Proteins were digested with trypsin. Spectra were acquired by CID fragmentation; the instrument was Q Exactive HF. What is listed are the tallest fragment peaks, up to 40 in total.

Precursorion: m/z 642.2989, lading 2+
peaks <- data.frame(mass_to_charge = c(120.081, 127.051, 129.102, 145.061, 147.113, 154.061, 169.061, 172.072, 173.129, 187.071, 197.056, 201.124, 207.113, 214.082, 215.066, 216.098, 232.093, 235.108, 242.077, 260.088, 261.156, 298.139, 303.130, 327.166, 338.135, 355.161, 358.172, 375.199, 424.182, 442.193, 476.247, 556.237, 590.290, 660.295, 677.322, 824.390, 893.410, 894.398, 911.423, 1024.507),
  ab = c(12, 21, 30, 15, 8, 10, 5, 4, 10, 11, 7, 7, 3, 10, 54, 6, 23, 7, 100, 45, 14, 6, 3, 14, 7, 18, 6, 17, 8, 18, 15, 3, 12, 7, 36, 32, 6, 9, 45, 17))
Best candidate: [+57.0215]-DSLSFSNTNNK
Confidence in the match: 70%
Not ruled out: none in contention
Precursor neutral mass: 1282.583 Da
Peaks accounted for:
  242.077 b2-H2O
  911.423 y8
  260.088 b2
  677.322 y6
  824.390 y7
  129.102 y1-H2O
  232.093 a2
  442.193 b4-H2O
  355.161 b3-H2O
  375.199 y3
  1024.507 y9
  145.061 a1
  476.247 y4
  261.156 y2
  590.290 y5
  120.081 imm F
  173.129 int. SL-CO
  894.398 y8-NH3
  147.113 y1
  235.108 int. SF
  201.124 int. SL
  660.295 y6-NH3
  893.410 y8-H2O
  358.172 y3-NH3
  216.098 int. NT
  303.130 int. SNT
  207.113 int. SF-CO